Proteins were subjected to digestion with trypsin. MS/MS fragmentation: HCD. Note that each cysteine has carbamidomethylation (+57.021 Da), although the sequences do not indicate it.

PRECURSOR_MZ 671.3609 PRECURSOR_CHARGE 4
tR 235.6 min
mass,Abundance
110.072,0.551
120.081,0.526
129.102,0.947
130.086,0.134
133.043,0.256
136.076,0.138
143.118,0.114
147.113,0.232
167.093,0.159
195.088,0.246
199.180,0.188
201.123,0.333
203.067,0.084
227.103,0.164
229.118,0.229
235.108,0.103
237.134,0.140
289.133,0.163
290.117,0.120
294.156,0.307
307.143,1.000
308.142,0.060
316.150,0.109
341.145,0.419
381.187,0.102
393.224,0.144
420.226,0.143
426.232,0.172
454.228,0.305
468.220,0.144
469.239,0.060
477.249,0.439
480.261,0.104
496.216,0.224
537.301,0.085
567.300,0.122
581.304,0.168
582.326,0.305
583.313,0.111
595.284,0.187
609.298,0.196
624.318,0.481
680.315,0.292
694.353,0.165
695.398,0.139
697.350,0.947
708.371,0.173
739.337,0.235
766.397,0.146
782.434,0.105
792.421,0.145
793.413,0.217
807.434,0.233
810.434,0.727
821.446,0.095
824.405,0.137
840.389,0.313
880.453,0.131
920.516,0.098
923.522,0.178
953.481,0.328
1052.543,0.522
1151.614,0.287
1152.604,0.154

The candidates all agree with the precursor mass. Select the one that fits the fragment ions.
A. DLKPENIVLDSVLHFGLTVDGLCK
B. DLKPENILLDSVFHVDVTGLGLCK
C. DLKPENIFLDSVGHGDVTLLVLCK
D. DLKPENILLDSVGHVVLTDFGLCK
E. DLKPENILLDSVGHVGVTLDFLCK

Chosen: D (DLKPENILLDSVGHVVLTDFGLCK). Compare the matched b and y ions: 8 for A, 12 for B, 7 for C, 17 for D and 13 for E.

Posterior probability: 99%
Matched peaks: [(110.072, "immonium H"), (120.081, "immonium F"), (129.102, "y1-18"), (130.086, "y1-17"), (133.043, "immonium C(cam)"), (147.113, "y1"), (167.093, "int(GH-28)"), (195.088, "int(GH)"), (201.123, "a2"), (203.067, "int(DS)"), (227.103, "int(PE)"), (229.118, "b2"), (237.134, "int(HV)"), (289.133, "y2-18"), (290.117, "y2-17"), (294.156, "int(VGH)"), (307.143, "y2"), (316.150, "int(LDS)"), (341.145, "int(PEN)"), (381.187, "int(SVGH)"), (393.224, "int(VGHV)"), (420.226, "y3"), (454.228, "int(PENI)"), (469.239, "int(KPEN)"), (477.249, "y4"), (567.300, "y10-18^2"), (583.313, "b5"), (624.318, "y5"), (680.315, "b6-17"), (697.350, "b6"), (739.337, "y6"), (766.397, "b14^2"), (782.434, "a7"), (792.421, "b7-18"), (793.413, "b7-17"), (807.434, "b15-17^2"), (810.434, "b7"), (840.389, "y7"), (880.453, "y16^2"), (923.522, "b8"), (953.481, "y8"), (1052.543, "y9"), (1151.614, "b10")]